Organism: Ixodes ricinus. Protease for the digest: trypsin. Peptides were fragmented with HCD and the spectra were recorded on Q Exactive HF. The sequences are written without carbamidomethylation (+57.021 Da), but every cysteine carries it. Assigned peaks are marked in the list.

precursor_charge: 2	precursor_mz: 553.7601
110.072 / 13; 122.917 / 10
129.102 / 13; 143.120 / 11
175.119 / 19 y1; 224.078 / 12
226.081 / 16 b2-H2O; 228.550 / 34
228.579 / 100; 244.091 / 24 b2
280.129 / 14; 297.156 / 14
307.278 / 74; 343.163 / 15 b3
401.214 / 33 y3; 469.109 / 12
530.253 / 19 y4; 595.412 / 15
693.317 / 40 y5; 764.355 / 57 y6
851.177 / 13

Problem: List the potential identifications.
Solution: ENVAYEPER
Match probability: 0.99

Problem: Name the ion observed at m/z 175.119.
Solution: Peak m/z 175.119 -> y1: the last residue (R), charge 1+.